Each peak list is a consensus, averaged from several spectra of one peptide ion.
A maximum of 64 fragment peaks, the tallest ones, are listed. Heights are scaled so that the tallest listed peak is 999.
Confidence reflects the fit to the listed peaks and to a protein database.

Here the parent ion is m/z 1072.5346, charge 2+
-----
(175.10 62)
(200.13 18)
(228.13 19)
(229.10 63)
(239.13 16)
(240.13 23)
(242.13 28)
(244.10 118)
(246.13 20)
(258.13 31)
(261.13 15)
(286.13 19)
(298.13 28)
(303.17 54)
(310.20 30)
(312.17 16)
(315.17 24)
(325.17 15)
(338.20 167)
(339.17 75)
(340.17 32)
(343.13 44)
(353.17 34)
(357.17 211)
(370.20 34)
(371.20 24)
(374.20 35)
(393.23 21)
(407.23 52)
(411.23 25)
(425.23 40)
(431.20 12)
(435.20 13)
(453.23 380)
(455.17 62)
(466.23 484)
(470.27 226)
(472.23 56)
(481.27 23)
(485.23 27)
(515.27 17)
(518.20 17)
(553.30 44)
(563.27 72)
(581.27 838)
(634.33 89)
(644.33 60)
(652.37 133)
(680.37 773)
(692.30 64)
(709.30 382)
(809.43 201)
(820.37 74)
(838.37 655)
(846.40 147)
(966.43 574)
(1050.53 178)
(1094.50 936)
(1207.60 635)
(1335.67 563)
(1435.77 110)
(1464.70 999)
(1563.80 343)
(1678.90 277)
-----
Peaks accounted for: y1 = 175.10 | y2-NH3 = 286.13 | y2 = 303.17 | a3 = 310.20 | b3 = 338.20 | a4 = 425.23 | b4-H2O = 435.20 | b4 = 453.23 | y3 = 466.23 | a5 = 553.30 | y4 or b5 = 581.27 | a6 = 652.37 | b6 = 680.37 | y5-NH3 = 692.30 | y5 = 709.30 | b7 = 809.43 | y6-H2O = 820.37 | y6 = 838.37 | y13^2+ = 846.40 | y7 = 966.43 | b9 = 1050.53 | y8 = 1094.50 | y9 = 1207.60 | y10 = 1335.67 | b12 = 1435.77 | y11 = 1464.70 | y12 = 1563.80 | b14 = 1678.90
Interpretation: Q[Gln->pyro-Glu]LLDQVEQIQKEQDYQR (prob. 99%)
Chemical formula: C92H146N26O33
Intensity explained: 85%
Cleavages seen: 13 of 16
Stretches of unproven order: Q1-L3, Q13-D14

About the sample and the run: The material is from Rattus norvegicus. Ion dissociation was performed by CID. Fragment tolerance: 0.5 m/z.